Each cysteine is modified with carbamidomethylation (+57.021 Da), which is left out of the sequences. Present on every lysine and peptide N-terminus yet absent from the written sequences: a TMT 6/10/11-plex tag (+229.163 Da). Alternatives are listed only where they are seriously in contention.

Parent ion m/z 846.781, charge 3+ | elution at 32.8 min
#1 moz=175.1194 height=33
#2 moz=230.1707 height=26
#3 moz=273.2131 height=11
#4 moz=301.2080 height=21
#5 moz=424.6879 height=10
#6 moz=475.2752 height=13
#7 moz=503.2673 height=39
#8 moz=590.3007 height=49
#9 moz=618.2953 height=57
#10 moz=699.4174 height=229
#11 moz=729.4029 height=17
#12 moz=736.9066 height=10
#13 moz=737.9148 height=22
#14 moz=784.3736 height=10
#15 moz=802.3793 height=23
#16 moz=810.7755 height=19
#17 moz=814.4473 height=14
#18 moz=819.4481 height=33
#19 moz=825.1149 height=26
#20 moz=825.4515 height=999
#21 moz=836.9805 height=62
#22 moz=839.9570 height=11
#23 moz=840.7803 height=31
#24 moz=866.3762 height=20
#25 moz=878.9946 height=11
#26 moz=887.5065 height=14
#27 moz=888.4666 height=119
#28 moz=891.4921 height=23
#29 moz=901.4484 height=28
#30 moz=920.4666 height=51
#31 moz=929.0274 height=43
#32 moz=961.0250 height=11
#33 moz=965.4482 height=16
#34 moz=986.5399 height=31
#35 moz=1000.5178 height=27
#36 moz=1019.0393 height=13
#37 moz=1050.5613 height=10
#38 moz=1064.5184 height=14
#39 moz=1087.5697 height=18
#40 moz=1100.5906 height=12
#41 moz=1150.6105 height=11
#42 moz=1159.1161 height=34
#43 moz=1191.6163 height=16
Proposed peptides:
#1 ASDDM(+15.99)TVVPLFFRDPVQISR | 99%
Modified residues: oxidation on M5 | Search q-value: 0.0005 | Source protein: Uncharacterized protein (CHLRE_02g077850v5, A0A2K3E0A7) | Protein positions: 634-653 | Taxon: Chlamydomonas reinhardtii | Neutral mass: 2537.321 Da | Order not fixed by the main ion series: S2-D3, P9-R13, P15-S19
Peak identities:
| m/z | ion |
|---|---|
| 175.1194 | y1 |
| 230.1707 | whole tag |
| 273.2131 | a1 |
| 301.2080 | b1 |
| 475.2752 | a3 |
| 503.2673 | b3 |
| 590.3007 | a4 |
| 618.2953 | b4 |
| 699.4174 | y6 |
| 729.4029 | y12-NH3++ |
| 737.9148 | y12++ |
| 802.3793 | b6-CH4SO |
| 814.4473 | y7 |
| 825.4515 | precursor-CH4SO+++ |
| 836.9805 | y14++ |
| 840.7803 | precursor-H2O+++ |
| 866.3762 | b6 |
| 878.9946 | y15-NH3++ |
| 887.5065 | y15++ |
| 901.4484 | b7-CH4SO |
| 920.4666 | b14++ |
| 929.0274 | y16-CH4SO++ |
| 961.0250 | y16++ |
| 965.4482 | b7 |
| 1000.5178 | b8-CH4SO |
| 1064.5184 | b8 |
| 1100.5906 | y9-NH3 |

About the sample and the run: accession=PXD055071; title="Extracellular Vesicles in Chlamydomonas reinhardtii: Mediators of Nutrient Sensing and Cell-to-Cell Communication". The sample analysed here came from Chlamydomonas reinhardtii. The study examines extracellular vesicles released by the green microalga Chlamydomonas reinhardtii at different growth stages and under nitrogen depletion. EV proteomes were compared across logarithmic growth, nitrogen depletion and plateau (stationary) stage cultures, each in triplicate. The sample: material: extracellular vesicles from culture medium. Digested with trypsin. Note that the data were acquired on Orbitrap Fusion with HCD fragmentation.